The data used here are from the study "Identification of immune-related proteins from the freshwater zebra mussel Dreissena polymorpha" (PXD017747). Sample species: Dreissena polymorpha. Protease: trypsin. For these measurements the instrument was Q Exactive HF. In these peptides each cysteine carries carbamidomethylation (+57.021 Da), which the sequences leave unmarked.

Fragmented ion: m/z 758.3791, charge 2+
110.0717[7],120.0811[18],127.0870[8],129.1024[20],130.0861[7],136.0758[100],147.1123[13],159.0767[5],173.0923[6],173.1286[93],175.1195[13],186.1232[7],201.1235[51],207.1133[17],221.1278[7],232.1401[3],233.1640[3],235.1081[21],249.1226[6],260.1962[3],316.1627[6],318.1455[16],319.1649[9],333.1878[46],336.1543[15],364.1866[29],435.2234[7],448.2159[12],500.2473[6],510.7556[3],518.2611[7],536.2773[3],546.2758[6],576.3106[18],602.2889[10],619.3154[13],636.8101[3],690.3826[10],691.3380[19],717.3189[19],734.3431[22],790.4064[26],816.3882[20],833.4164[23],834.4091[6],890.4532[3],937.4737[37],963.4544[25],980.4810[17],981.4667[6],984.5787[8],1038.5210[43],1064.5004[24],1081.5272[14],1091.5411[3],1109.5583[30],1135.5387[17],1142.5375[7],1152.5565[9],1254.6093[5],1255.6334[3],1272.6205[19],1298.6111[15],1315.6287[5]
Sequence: SIYATFVDK[Carbamyl]DTGR
Match confidence: 90%
Not ruled out: none
Calculated monoisotopic mass: 1514.7365 Da; Error: +4.7 ppm; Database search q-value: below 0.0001; Protein match: Uncharacterized protein (DPMN_034226, A0A9D4M8K8); Location: 124-136; Organism: Dreissena polymorpha; Precursor neutral mass: 1514.744 Da; Order taken from the database: S1-I2
Explained peaks: 120.0811 immonium F | 136.0758 immonium Y | 159.0767 TG internal | 173.0923 AT internal | 173.1286 a(2) | 175.1195 y(1) | 201.1235 b(2) | 207.1133 YA-CO internal | 221.1278 TF-CO internal | 232.1401 y(2) | 235.1081 YA internal | 249.1226 TF internal | 316.1627 y(3)-NH3 | 318.1455 YAT-H2O internal | 333.1878 y(3) | 336.1543 YAT internal | 364.1866 b(3) | 435.2234 b(4) | 448.2159 y(4) | 518.2611 b(5)-H2O | 536.2773 b(5) | 602.2889 y(5)-NH3 | 619.3154 y(5) | 717.3189 y(6)-NH3 | 734.3431 y(6) | 816.3882 y(7)-NH3 | 833.4164 y(7) | 963.4544 y(8)-NH3 | 980.4810 y(8) | 1064.5004 y(9)-NH3 | 1081.5272 y(9) | 1135.5387 y(10)-NH3 | 1152.5565 y(10) | 1298.6111 y(11)-NH3 | 1315.6287 y(11)